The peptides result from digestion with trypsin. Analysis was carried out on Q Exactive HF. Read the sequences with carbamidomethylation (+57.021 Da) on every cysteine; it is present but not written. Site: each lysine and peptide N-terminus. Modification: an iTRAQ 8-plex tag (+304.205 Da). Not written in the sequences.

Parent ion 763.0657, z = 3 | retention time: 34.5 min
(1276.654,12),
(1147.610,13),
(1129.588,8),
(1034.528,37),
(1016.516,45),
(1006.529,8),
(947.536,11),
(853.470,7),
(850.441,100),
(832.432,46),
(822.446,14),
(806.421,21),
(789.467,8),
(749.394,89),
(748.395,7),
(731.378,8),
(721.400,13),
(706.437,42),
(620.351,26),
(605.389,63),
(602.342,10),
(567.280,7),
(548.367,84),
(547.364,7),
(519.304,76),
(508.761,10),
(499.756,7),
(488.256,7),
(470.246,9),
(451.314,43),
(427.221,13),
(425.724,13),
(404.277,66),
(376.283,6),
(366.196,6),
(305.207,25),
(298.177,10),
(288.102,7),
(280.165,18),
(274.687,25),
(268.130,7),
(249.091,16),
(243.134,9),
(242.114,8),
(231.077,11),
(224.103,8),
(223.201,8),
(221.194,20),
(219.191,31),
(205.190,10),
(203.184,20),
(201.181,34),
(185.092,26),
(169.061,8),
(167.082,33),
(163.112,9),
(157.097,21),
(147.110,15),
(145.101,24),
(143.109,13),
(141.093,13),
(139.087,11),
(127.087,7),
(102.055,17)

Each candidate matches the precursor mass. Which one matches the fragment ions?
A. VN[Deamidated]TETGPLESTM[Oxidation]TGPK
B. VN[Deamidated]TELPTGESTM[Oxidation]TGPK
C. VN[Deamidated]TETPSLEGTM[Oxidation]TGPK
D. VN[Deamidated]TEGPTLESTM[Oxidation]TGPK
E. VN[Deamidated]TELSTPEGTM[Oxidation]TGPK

Option C.

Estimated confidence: 0.99
Fragment annotation: 451.31 = y1 | 548.37 = y2 | 274.69 = y2 2+ | 605.39 = y3 | 706.44 = y4 | 853.47 = y5 | 404.28 = b1 | 519.30 = b2 | 620.35 = b3 | 749.39 = b4 | 850.44 = b5 | 1034.53 = b7 | 1147.61 = b8 | 1276.65 = b9 | 789.47 = y5-CH4SO | 947.54 = y7-CH4SO | 602.34 = b3-H2O | 731.38 = b4-H2O | 832.43 = b5-H2O | 1016.52 = b7-H2O | 1129.59 = b8-H2O | 376.28 = a1 | 721.40 = a4 | 822.45 = a5 | 1006.53 = a7 | 157.10 = PS-CO internal | 167.08 = PS-H2O internal | 185.09 = PS internal | 231.08 = TM[Oxidation]-H2O internal | 243.13 = LE internal | 249.09 = TM[Oxidation] internal | 102.06 = Imm-E